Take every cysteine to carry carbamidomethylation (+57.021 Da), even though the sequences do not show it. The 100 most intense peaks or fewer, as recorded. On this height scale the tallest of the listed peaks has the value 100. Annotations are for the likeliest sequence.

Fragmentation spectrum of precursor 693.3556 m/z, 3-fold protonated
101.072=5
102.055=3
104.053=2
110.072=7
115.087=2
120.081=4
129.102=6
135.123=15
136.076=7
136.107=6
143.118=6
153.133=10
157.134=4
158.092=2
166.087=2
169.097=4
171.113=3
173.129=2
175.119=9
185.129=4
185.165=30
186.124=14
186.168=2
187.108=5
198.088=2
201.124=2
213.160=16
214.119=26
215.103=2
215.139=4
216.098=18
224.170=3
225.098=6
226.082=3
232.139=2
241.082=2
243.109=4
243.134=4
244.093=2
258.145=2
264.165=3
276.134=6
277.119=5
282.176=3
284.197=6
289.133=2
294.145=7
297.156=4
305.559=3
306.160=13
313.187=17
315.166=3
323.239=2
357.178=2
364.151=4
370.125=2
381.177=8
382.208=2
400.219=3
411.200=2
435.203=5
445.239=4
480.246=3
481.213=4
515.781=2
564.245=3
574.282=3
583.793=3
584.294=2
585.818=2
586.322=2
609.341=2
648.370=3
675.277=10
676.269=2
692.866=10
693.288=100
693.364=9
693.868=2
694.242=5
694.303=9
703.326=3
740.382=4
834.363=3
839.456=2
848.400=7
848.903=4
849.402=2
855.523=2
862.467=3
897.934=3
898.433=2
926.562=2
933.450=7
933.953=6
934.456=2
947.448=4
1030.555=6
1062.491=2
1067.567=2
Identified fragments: imm Q = 101.072; imm E = 102.055; imm M = 104.053; y1-H2O = 135.123; imm Y = 136.076; y1-NH3 = 136.107; y1 = 153.133; a2 = 185.165; a2+i = 186.168; b2 = 213.160; y3-H2O^2 = 214.119; y2-H2O = 264.165; y2 = 282.176; b3 = 284.197; y3 = 445.239; y4 = 574.282; y5 = 703.326; y6 = 834.363; y13^2 = 848.400; y13^2+i = 848.903; y13^2+2i = 849.402; y14^2 = 897.934; y14^2+i = 898.433; y15^2 = 933.450; y15^2+i = 933.953; y15^2+2i = 934.456; y7 = 947.448
Peptide: VLAVNQENEK(+6.02)LMEEYEK(+6.02)
Posterior probability: 0.99
Modifications: a heavy SILAC label on K10 and a heavy SILAC label on K17
Chemical formula: C77[13C]12H144N22O32S
Calculated mass: 2077.0440 Da
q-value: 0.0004
Protein match: Alpha-actinin-3 (Actn3, O88990)
Location: 278-294
Species: Mus musculus

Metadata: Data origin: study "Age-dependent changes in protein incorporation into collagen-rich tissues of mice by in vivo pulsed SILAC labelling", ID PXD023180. This one is from Mus musculus. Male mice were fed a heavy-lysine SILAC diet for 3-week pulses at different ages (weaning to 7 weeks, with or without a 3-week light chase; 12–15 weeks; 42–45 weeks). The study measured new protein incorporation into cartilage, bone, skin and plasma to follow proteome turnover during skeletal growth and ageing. Experimental condition: treatment: pulsed SILAC heavy lysine diet. The protease here was trypsin. How were the ions fragmented? By HCD.